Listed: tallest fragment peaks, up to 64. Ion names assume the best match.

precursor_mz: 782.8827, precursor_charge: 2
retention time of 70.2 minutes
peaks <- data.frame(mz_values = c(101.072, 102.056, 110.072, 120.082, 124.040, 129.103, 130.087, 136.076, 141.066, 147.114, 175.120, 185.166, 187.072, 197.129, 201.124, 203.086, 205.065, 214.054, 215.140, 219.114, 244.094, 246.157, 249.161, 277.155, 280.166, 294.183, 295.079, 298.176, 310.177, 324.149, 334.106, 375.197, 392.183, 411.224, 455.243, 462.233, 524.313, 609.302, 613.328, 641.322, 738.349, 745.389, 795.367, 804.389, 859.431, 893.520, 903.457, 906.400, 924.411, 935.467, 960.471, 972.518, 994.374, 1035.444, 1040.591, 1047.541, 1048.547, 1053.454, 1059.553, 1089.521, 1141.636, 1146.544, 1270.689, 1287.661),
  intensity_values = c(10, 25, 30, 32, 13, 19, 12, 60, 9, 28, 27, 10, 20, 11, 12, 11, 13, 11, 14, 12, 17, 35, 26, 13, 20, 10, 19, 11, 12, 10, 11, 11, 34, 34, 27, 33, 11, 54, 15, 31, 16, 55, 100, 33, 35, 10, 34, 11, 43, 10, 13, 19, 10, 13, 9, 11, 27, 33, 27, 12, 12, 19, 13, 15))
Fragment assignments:
147.11 → y1 +K
310.18 → y2 +Y
411.22 → y3 +T
524.31 → y4 +I
893.52 → y7 +QQL
1040.59 → y8 +F
1141.64 → y9 +T
1270.69 → y10 +E
295.08 → b2 +M(ox)M(ox)
129.10 → y1-H2O
130.09 → y1-NH3
101.07 → imm(Q)
102.06 → imm(E)
120.08 → imm(F)
136.08 → imm(Y)
Top candidate: M(ox)M(ox)ETFQQLITYK [90%]
Elemental formula: C69H109N15O22S2 | Share of listed intensity explained: 22% | Backbone bonds with an ion: 8 of 11 | Protein match: Ubiquitin-protein ligase E3A (UBE3A, Q05086) | Residues: 339-350 | Protein's organism: Homo sapiens | Residues the ladder does not order: Q6-L8
Likely also present: AFVHWYVGEGM(ox)EEGEFSEAR/3 at m/z 782.68, with y1 175.12, b2 219.11, y2 246.16, b4 455.24, y4 462.23, y5 609.30, b5 641.32, y6 738.35, y7 795.37, b6 804.39, b7 903.46, y8 924.41, y9 1053.45, b9 1089.52, b10 1146.54

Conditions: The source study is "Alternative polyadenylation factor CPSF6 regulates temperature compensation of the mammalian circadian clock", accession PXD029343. Sample organism: Homo sapiens. Protein digestion was performed with trypsin. How were the spectra acquired? On Q Exactive HF, using HCD.